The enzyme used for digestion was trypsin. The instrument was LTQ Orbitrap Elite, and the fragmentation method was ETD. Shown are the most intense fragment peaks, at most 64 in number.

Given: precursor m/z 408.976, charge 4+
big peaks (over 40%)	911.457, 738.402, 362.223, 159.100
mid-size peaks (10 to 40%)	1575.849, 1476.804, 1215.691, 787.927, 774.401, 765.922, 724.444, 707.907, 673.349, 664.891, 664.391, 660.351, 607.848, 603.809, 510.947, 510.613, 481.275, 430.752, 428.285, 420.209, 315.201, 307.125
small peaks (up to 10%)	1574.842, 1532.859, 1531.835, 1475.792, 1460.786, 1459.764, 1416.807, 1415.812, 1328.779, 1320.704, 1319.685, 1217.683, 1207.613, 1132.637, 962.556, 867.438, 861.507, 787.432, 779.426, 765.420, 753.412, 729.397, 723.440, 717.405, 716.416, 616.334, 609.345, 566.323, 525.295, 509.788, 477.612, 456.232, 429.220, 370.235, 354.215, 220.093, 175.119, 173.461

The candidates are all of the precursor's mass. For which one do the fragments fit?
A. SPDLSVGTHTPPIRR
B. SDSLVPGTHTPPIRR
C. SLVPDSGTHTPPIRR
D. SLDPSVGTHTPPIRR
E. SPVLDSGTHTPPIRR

Pick B, SDSLVPGTHTPPIRR. Matched ions (c and z): 20 for A, 26 for B, 20 for C, 20 for D and 20 for E.

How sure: 99%
Fragment assignments:
| m/z | ion |
|---|---|
| 159.10 | z1 |
| 175.12 | y1 |
| 220.09 | c2 |
| 307.13 | c3 |
| 315.20 | z2 |
| 362.22 | z6(2+) |
| 420.21 | c4 |
| 428.29 | z3 |
| 430.75 | z7(2+) |
| 456.23 | c9(2+) |
| 481.28 | z8(2+) |
| 509.79 | z9(2+) |
| 510.61 | z14(3+) |
| 510.95 | z14(3+) 13C |
| 603.81 | c12(2+) |
| 607.85 | z11(2+) |
| 616.33 | c6 |
| 660.35 | c13(2+) |
| 664.39 | z12(2+) |
| 664.89 | z12(2+) 13C |
| 673.35 | c7 |
| 707.91 | z13(2+) |
| 723.44 | z6 |
| 724.44 | z6+H |
| 738.40 | c14(2+) |
| 765.42 | z14(2+) |
| 774.40 | c8 |
| 861.51 | z7+H |
| 911.46 | c9 |
| 962.56 | z8+H |
| 1215.69 | z11+H |
| 1319.69 | c13 |
| 1328.78 | z12+H |
| 1415.81 | z13+H |
| 1416.81 | z13+H 13C |
| 1475.79 | c14 |